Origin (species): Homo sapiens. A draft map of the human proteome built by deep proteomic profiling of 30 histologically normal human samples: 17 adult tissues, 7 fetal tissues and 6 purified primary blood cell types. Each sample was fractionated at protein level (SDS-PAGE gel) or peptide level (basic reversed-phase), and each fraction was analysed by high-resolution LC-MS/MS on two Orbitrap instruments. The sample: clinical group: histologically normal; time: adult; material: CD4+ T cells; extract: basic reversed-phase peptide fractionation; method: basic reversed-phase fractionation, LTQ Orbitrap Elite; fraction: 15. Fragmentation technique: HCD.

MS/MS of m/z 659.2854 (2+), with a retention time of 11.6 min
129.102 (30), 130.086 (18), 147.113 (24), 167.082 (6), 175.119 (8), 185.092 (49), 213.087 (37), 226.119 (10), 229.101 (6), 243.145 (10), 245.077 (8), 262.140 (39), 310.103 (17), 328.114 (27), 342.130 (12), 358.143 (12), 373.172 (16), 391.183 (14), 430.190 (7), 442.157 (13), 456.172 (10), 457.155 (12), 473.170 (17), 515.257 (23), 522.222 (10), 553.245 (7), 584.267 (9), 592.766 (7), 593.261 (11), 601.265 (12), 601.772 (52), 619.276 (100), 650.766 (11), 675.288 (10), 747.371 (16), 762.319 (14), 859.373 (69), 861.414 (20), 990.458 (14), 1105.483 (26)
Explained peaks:
- y1-H2O, 129.102
- y1-NH3, 130.086
- y1, 147.113
- a2, 185.092
- b2, 213.087
- int(PM), 229.101
- int(NK), 243.145
- int(DE), 245.077
- y2, 262.140
- b3-H2O, 310.103
- b3, 328.114
- int(PDE), 342.130
- int(PME), 358.143
- y3-H2O, 373.172
- y3, 391.183
- int(PDEN), 456.172
- b4, 457.155
- int(PMED), 473.170
- y4, 522.222
- y9(2+), 553.245
- int(PDENK), 584.267
- y10-H2O(2+), 592.766
- y10-NH3(2+), 593.261
- y5-H2O, 601.265
- y10(2+), 601.772
- y5, 619.276
- p-NH3(2+), 650.766
- y6, 747.371
- y7, 861.414
- y8, 990.458
- y9, 1105.483
Best hit: DPDENKPMEDK, near certain, 99%
Chemical formula: C53H84N14O23S | Calculated mass: 1316.5554 Da | Precursor error: +0.6 ppm | Bonds covered: 10 of 10 | Source protein: Calpastatin (CAST, P20810) | Taxon: Homo sapiens | Observed mass: 1316.556 Da